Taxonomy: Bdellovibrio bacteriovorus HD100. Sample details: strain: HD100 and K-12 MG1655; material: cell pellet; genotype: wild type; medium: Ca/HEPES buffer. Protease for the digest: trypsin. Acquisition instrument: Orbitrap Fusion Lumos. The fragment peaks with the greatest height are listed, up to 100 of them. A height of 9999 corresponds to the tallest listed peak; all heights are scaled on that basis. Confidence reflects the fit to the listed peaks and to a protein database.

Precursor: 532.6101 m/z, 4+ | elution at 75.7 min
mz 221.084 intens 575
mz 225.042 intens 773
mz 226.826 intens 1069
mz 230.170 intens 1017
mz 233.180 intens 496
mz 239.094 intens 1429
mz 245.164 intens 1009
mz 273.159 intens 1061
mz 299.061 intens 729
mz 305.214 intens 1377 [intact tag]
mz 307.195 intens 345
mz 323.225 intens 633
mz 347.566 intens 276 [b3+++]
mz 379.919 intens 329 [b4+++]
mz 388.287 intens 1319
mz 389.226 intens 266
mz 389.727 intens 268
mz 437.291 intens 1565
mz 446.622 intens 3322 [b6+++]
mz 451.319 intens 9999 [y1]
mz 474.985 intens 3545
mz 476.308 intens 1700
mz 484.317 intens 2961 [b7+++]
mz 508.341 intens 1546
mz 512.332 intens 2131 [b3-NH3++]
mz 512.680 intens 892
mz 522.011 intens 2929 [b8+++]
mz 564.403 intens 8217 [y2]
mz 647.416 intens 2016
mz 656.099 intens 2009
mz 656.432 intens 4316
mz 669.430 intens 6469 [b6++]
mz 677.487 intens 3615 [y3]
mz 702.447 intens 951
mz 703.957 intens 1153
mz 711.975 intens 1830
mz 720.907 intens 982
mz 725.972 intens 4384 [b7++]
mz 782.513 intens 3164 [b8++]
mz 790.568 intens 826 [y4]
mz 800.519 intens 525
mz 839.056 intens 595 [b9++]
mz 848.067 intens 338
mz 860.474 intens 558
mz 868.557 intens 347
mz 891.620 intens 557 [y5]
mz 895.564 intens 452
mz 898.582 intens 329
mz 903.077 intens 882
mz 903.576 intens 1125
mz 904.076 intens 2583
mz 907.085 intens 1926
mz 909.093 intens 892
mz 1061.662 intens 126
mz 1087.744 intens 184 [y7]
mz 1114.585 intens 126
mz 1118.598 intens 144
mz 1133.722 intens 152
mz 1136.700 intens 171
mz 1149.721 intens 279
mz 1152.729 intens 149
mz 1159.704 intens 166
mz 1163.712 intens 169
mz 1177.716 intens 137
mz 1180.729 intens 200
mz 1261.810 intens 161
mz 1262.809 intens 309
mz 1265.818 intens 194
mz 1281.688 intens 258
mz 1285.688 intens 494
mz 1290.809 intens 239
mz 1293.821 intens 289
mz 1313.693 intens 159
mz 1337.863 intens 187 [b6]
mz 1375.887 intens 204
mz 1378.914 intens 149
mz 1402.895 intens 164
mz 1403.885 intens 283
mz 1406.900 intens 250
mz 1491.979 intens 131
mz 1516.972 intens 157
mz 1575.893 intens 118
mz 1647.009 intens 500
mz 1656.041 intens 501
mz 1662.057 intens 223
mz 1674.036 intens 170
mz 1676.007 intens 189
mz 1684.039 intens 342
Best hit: [+304.2071]-RK[+304.2071]FPVTILLK[+304.2071] [confident]
Molecular formula: C83[13C]21H178N18[15N]6O21
Calculated monoisotopic mass: 2126.4125 Da
Share of listed intensity explained: 50%
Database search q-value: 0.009
Source protein: DNA-directed RNA polymerase subunit beta (rpoB, Q6MJ09)
Residues: 220-229
Organism: Bdellovibrio bacteriovorus
Neutral mass: 2126.411 Da